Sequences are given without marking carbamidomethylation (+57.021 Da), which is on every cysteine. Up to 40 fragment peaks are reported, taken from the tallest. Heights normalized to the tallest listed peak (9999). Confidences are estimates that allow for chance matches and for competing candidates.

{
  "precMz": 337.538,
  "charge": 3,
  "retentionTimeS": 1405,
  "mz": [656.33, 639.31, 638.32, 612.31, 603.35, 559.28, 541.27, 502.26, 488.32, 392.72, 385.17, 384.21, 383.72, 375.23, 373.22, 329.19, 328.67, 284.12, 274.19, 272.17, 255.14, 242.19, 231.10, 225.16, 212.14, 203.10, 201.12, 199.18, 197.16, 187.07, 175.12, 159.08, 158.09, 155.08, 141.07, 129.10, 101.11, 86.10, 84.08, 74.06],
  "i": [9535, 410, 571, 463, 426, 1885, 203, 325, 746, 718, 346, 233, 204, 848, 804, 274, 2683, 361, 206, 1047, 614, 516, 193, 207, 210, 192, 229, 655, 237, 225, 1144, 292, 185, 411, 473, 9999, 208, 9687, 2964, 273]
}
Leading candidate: LLKPGETPR
Reliability: 0.99
Could also be: nothing close
Modified residues: none | Calculated mass: 1009.5920 Da | Matched intensity: 72% | Bond coverage: 7 of 8 | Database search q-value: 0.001 | Organism: Mytilus edulis | Precursor neutral mass: 1009.592 Da | Order taken from the database: none
Ions assigned: 175.12 = y(1) | 272.17 = y(2) | 373.22 = y(3) | 502.26 = y(4) | 559.28 = y(5) | 656.33 = y(6) | 328.67 = y(6)(2+) | 392.72 = y(7)(2+) | 158.09 = y(1)-17 | 255.14 = y(2)-17 | 541.27 = y(5)-18 | 638.32 = y(6)-18 | 639.31 = y(6)-17 | 383.72 = y(7)-18(2+) | 384.21 = y(7)-17(2+) | 199.18 = a(2) | 155.08 = internal PG | 159.08 = internal GE-28 | 187.07 = internal GE | 203.10 = internal ET-28 | 231.10 = internal ET | 242.19 = internal LK | 284.12 = internal PGE | 385.17 = internal PGET | 74.06 = imm. T | 84.08 = imm. K-17 | 86.10 = imm. L/I | 101.11 = imm. K

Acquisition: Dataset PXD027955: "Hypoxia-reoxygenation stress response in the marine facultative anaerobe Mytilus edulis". Species of origin: Mytilus edulis. The sample: material: digestive gland mitochondria; extract: phosphoprotein enrichment; treatment: hypoxia-reoxygenation (10 min anoxia, 15 min reoxygenation). The digest was prepared with trypsin. Spectrometer: Q Exactive.